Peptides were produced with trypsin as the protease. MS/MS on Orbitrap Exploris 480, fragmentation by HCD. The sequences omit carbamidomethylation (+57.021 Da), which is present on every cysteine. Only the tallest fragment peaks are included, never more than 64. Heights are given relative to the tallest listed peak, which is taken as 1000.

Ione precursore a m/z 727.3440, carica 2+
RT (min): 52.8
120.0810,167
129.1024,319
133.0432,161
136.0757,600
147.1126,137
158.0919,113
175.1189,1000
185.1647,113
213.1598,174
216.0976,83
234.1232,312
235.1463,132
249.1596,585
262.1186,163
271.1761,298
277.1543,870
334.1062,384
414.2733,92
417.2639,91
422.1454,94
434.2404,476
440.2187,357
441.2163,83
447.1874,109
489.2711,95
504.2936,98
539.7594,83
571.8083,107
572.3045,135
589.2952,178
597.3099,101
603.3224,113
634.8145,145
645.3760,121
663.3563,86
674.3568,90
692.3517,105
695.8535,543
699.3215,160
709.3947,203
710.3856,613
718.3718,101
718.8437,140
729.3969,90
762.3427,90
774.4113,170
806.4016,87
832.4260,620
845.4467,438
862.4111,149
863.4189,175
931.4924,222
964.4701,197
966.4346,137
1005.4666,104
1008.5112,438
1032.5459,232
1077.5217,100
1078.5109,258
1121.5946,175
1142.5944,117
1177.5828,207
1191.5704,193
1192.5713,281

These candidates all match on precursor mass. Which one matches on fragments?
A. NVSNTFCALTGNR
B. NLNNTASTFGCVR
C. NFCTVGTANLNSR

Choice C, NFCTVGTANLNSR. Matched b and y ion counts: 1 for A, 1 for B and 11 for C.

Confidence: near certain, 99%
Peak assignments: 120.0810: imm(F), 133.0432: imm(C(cam)), 158.0919: y1-NH3, 175.1189: y1, 234.1232: a2, 262.1186: b2, 422.1454: b3, 489.2711: y4, 603.3224: y5, 674.3568: y6, 832.4260: y8, 931.4924: y9, 1032.5459: y10, 1078.5109: b10, 1192.5713: y11